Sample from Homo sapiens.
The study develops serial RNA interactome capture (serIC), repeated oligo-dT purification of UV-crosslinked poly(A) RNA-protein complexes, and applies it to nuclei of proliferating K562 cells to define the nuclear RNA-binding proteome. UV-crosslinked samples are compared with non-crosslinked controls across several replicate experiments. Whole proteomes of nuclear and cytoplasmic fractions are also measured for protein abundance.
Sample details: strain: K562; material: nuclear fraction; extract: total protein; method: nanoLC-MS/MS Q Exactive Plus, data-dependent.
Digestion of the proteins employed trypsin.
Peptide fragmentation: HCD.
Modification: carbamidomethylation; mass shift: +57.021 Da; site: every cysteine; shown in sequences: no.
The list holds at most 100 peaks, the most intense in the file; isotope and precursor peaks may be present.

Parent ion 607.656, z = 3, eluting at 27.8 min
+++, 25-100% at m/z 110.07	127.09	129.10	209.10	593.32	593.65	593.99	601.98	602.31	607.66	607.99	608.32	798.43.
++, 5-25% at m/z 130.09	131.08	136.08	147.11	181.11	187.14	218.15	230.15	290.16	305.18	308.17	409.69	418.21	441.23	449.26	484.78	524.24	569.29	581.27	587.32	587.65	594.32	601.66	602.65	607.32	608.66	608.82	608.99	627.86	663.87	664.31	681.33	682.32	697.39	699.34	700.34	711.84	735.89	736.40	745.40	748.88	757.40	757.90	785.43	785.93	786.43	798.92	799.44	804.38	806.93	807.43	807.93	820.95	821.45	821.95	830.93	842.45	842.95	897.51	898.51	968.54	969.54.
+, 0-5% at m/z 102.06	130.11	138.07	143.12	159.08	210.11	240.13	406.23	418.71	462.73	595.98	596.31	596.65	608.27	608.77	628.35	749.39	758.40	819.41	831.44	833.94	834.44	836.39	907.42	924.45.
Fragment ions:
147.11	y1 +K
218.15	y2 +A
305.18	y3 +S
406.23	y4 +T
569.29	y5 +Y
697.39	y6 +K
798.43	y7 +T
897.51	y8 +V
449.26	y8^2+
968.54	y9 +A
484.78	y9^2+
757.40	y14^2+
806.93	y15^2+ +V
842.45	y16^2+ +A
209.10	b2 +HA
308.17	b3 +V
524.24	b5 +SE
581.27	b6 +G
682.32	b7 +T
924.45	b9 +K(+43.01)A
462.73	b9^2+
129.10	y1-18
130.09	y1-17
748.88	y14-17^2+
833.94	y16-17^2+
290.16	b3-18
664.31	b7-18
836.39	b8-17
418.21	b8-18^2+
907.42	b9-17
181.11	a2
601.66	precursor-18^3+
601.98	precursor-17^3+
607.66	precursor^3+
131.08	internal GT-28
159.08	internal GT
230.15	internal TK
102.06	E immonium
110.07	H immonium
136.08	Y immonium
130.11	y1-18 13C
210.11	b2 13C
418.71	b8-18^2+ 13C
602.31	precursor-17^3+ 13C
602.65	precursor-17^3+ 13C2
607.99	precursor^3+ 13C
608.32	precursor^3+ 13C2
608.66	precursor^3+ 13C3
749.39	y14-17^2+ 13C
757.90	y14^2+ 13C
758.40	y14^2+ 13C2
799.44	y7 13C
807.43	y15^2+ 13C
807.93	y15^2+ 13C2
834.44	y16-17^2+ 13C
842.95	y16^2+ 13C
898.51	y8 13C
969.54	y9 13C
Suggested sequence: HAVSEGTK(+43.01)AVTKYTSAK (prob. 99%)
Mods: carbamylation on K8; Theoretical neutral mass: 1819.9428 Da; Explained intensity: 64%; Precursor neutral mass: 1819.946 Da; Residues whose order the peaks leave open: S4-E5